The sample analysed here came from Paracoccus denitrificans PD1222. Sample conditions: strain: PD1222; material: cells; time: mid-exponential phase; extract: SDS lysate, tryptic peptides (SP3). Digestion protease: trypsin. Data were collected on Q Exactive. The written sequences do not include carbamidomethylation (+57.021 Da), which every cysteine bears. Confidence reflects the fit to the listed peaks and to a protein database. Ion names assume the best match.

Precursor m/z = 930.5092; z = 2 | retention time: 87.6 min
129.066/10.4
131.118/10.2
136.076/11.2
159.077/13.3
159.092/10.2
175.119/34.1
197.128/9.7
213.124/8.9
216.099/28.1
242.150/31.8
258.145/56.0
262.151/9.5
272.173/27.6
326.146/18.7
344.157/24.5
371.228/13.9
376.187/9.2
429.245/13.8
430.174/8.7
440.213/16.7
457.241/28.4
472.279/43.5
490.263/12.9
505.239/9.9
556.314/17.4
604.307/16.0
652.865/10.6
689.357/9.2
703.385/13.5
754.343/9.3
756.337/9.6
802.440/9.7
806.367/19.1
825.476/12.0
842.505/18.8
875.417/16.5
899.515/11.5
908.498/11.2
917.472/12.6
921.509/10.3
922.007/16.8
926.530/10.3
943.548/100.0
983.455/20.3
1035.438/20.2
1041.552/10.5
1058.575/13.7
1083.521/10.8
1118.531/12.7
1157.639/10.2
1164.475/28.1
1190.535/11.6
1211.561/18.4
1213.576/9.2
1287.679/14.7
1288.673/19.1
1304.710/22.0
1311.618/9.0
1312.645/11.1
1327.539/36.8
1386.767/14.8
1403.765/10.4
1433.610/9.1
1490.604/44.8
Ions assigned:
ion	m/z
y1 +R	175.119
y2 +P	272.173
y7	842.505
y8 +T	943.548
y8^2	472.279
y9 +D	1058.575
y10 +V	1157.639
y11 +F	1304.710
y11^2	652.865
y12 +V	1403.765
b2 +GA	129.066
b3 +S	216.099
b4 +Q	344.157
b5 +I	457.241
b6 +V	556.314
b7 +F	703.385
b8 +V	802.440
b9 +D	917.472
y7-NH3	825.476
y8-NH3	926.530
y9-NH3	1041.552
y11-NH3	1287.679
y12-NH3	1386.767
b4-H2O	326.146
b5-NH3	440.213
a5	429.245
prec-H2O^2	921.509
prec-NH3^2	922.007
internal AS	159.077
internal QI	242.150
y11-NH3 isotope	1288.673
Leading candidate: GASQIVFVDTPGIFRPR (near certain, 99%)
Mass error: -0.8 ppm | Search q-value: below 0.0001 | Protein match: GTPase Era (era, A1AZ38) | Observed mass: 1859.004 Da